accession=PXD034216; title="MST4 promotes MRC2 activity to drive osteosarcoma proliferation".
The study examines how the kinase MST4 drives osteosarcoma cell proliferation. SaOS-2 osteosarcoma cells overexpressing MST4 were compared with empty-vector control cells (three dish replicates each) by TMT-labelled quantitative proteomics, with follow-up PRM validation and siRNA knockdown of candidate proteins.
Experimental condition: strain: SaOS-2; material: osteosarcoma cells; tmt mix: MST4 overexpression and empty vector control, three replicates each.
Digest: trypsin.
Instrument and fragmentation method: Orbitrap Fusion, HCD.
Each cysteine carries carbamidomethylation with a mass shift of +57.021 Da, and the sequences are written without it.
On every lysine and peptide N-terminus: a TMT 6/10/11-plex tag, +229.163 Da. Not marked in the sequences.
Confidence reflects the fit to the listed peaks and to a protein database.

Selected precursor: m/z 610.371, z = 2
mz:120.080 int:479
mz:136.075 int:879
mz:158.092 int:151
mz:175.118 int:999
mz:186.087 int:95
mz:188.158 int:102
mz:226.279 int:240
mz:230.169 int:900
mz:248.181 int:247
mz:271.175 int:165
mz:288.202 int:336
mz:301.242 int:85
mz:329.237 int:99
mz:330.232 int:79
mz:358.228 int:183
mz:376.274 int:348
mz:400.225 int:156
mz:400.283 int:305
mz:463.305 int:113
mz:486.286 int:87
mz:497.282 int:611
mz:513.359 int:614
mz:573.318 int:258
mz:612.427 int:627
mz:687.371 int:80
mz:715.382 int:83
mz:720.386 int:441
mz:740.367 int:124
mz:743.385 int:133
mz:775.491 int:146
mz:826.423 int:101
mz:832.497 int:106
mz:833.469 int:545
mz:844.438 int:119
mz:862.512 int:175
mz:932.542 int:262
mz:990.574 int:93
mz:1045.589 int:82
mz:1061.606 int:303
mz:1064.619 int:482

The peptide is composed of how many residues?
8 residues long.

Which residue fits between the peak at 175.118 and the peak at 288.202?
Here the gap is 113.084, a match for leucine or isoleucine (L/I) with its residue mass of 113.084.

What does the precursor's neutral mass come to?
Mass (neutral) 1218.727 Da, computed as (m/z − 1.00728) × 2.

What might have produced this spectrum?
QNTFLVLR
Confidence: firm, 99%

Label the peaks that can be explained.
ion	m/z
imm. F	120.08
y1-NH3	158.09
y1	175.12
tag ion	230.17
y2-NH3	271.18
y2	288.20
a1	330.23
b1	358.23
b3	573.32
b4	720.39
b5	833.47
y7	862.51
b6	932.54